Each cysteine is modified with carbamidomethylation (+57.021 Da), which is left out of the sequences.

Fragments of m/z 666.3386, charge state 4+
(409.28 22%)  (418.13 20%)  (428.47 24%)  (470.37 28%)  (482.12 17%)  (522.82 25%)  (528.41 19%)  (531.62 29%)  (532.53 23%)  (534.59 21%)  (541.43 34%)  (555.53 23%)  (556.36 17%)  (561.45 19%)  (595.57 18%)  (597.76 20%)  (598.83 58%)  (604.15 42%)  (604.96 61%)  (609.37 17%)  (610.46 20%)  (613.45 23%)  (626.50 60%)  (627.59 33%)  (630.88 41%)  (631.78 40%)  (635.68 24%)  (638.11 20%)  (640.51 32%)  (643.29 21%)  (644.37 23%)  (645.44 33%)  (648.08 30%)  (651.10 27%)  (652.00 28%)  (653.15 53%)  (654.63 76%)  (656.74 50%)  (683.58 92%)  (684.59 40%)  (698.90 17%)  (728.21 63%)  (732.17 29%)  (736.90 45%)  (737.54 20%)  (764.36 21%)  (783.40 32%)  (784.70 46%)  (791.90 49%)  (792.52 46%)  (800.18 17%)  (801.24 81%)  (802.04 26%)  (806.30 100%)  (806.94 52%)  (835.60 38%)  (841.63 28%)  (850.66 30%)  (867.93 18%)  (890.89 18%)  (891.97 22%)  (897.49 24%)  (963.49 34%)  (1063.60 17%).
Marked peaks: 428.47 y9²⁺ | 470.37 y4 | 626.50 y6 | 627.59 y6 13C | 683.58 y7 | 684.59 y7 13C | 736.90 y14²⁺ | 764.36 b7 | 784.70 y8 | 801.24 y15²⁺ | 835.60 b8 | 850.66 y16²⁺ | 963.49 b9
Putative peptide: VEPYSSTAQVQFDEPEATGGVPILK - highly likely, 90%
Mods: none | Mass error: +3.0 ppm | Share of listed intensity explained: 26% | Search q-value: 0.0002 | Species: Mus musculus | Precursor neutral mass: 2661.325 Da

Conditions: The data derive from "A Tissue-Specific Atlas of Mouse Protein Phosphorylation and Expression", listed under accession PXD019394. This sample is of Mus musculus origin. Part of a tissue atlas of mouse protein expression and phosphorylation across nine tissues. These runs hold brain protein expression profiled by GeLC-MS, with 12 gel slices, and testis phosphoproteome profiled by SCX fractionation and IMAC enrichment, with 12 fractions each injected twice. Experimental condition: run type: fraction series; material: brain; extract: whole proteome, in-gel tryptic digest; fraction: 3. Digestion enzyme: trypsin. Instrument: LTQ Orbitrap (fragmentation by CID). Fragment tolerance: 0.5 m/z.